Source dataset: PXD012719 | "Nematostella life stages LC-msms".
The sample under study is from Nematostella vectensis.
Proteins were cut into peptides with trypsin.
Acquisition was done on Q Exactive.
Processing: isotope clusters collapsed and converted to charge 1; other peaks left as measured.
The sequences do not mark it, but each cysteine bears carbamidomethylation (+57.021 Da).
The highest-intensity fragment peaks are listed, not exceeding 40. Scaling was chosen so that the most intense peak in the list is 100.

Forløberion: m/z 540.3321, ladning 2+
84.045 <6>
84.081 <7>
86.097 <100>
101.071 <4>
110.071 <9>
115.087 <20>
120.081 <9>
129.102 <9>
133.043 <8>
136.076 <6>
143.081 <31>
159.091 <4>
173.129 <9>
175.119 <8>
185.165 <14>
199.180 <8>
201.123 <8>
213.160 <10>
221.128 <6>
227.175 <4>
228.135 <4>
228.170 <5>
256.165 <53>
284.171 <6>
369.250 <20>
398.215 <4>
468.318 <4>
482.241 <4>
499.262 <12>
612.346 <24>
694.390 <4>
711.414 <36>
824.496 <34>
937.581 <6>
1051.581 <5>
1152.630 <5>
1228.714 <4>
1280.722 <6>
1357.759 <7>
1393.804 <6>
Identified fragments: y2 = 284.171; y3 = 398.215; y4 = 499.262; y5 = 612.346; y6 = 711.414; y7 = 824.496; y8 = 937.581; b1 = 143.081; b2 = 256.165; b3 = 369.250; b4 = 468.318; y1-H2O = 129.102; y6-NH3 = 694.390; a1 = 115.087; a2 = 228.170; int. IV-CO = 185.165; int. II-CO = 199.180; int. IV = 213.160; int. II = 227.175; immonium K-NH3 = 84.081; immonium L/I = 86.097; immonium H = 110.071
Putative peptide: (+43.01)-VIIVLTNHK
Conf.: fairly high
Modifications: carbamylation on the N-terminus | Formula: C49H86N14O13 | Mass error: -0.2 ppm | Cleavages seen: 7 of 8 | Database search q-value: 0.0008 | Neutral mass: 1078.650 Da | Order not shown by the fragments: H8-K9